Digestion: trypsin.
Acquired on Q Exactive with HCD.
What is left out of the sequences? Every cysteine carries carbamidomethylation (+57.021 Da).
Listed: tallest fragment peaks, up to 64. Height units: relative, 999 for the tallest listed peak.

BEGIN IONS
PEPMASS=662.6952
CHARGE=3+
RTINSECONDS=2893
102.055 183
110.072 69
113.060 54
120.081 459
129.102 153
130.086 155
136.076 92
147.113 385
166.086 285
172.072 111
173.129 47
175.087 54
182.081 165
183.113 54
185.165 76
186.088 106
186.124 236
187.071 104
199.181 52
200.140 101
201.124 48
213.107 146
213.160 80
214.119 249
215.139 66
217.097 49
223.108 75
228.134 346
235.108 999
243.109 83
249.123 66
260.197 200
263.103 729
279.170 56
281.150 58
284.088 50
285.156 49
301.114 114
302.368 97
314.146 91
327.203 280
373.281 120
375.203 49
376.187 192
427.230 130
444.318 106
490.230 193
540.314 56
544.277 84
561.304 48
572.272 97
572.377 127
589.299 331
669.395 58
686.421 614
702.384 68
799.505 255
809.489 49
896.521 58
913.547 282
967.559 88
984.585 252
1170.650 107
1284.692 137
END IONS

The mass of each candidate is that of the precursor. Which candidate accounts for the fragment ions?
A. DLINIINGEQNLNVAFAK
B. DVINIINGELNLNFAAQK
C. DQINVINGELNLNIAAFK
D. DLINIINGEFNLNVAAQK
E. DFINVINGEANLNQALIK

DFINVINGEANLNQALIK, labeled E. Matches among the b and y ions: 2 for A, 1 for B, 2 for C, 1 for D and 16 for E.

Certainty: 0.99
Peak identities:
- a2, 235.108
- b2, 263.103
- y6, 686.421
- immonium F, 120.081
- y1, 147.113
- internal IN, 228.134
- b5, 589.299
- y8, 913.547
- internal INV, 327.203
- y7, 799.505
- y9, 984.585
- internal NV, 214.119
- internal NV-CO, 186.124
- y2, 260.197
- b4, 490.230
- b3, 376.187
- immonium E, 102.055
- y1-NH3, 130.086
- y1-H2O, 129.102
- y12, 1284.692
- internal LNQA, 427.230
- y5, 572.377
- y3, 373.281
- internal NGE, 301.114
- internal NG, 172.072
- y11, 1170.650
- internal AN, 186.088
- y4, 444.318
- internal GE, 187.071
- internal IN-CO, 200.140
- b5-NH3, 572.272
- internal NQA, 314.146
- y9-NH3, 967.559
- internal NQ, 243.109
- internal VI, 213.160
- internal VI-CO, 185.165
- b6, 702.384
- y6-NH3, 669.395
- y8-NH3, 896.521
- internal ING, 285.156
- internal FIN, 375.203
- a5, 561.304